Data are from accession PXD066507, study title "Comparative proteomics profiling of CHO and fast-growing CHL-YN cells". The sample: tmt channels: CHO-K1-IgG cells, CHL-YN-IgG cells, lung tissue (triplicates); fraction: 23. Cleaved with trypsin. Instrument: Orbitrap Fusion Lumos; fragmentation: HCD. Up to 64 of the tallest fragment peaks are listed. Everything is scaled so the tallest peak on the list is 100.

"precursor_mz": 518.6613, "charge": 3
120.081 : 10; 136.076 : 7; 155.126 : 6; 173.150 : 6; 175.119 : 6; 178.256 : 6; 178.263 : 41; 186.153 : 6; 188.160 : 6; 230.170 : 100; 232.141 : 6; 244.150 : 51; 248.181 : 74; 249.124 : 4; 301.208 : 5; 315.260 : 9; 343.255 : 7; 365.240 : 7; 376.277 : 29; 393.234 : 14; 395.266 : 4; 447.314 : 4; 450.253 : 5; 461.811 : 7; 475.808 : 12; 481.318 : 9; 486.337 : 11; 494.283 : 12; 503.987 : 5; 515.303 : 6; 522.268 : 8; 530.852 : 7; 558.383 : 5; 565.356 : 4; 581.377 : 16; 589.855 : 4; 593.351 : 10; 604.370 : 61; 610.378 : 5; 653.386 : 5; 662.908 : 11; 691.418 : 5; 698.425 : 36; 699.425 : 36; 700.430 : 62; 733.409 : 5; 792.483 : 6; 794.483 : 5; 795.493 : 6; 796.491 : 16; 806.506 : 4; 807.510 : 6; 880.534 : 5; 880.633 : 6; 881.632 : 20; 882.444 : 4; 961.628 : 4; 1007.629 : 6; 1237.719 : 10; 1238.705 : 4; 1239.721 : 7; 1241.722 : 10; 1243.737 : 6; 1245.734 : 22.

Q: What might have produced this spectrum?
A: (+229.16)-YTVK(+229.16)PMK(+229.16), 98%

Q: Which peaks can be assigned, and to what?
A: 376.277 (y1), 604.370 (y3), 961.628 (y4), 481.318 (y4 2+), 530.852 (y5 2+), 581.377 (y6 2+), 393.234 (b1), 494.283 (b2), 593.351 (b3), 475.808 (b4 2+), 589.855 (b6 2+), 365.240 (a1), 565.356 (a3), 558.383 (int(TVK(+229.16))), 136.076 (immonium Y), 230.170 (whole tag)

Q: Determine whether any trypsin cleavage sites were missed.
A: No missed sites.

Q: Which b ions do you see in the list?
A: b1, b2, b3, b4 and b6.

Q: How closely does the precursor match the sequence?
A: The calculated m/z is 518.6613, so the error is +0.1 ppm.